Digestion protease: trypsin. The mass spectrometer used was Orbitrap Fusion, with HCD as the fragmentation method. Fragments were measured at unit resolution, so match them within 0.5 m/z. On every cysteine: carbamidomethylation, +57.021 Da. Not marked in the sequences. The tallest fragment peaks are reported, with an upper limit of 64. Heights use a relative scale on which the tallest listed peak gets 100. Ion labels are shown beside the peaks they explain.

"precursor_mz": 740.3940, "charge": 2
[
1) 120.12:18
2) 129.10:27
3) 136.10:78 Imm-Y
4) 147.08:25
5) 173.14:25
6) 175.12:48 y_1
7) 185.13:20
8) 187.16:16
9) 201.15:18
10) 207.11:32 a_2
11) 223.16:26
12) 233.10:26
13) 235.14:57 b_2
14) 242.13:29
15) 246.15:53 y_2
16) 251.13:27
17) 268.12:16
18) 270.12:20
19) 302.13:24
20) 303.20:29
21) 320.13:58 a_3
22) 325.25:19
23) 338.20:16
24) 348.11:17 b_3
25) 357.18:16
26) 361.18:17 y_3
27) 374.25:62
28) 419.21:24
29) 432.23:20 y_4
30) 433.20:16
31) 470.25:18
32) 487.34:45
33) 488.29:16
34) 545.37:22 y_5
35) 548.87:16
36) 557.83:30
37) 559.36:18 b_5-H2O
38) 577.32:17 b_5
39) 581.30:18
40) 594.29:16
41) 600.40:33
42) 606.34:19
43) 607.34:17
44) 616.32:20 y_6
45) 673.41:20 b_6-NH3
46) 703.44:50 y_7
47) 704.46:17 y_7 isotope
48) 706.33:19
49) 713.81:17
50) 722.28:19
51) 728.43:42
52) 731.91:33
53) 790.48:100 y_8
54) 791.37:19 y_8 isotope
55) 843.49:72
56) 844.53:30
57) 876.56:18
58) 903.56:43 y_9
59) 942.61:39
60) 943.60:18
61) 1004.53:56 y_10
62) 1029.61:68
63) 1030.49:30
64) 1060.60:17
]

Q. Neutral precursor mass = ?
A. 1478.773 Da, found by subtracting 1.00728 from the m/z and multiplying the difference by 2.

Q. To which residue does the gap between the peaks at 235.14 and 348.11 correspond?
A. The peaks are 112.97 apart, matching leucine or isoleucine (L/I) with residue mass 113.08.

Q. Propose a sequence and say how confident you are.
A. AYIQTLSSALADAR
Estimated confidence: 0.99
Also possible: -

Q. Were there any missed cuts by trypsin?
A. The peptide contains none.

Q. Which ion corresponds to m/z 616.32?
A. The identity of the m/z 616.32 peak is y_6: the last 6 residues (ALADAR), charge 1+.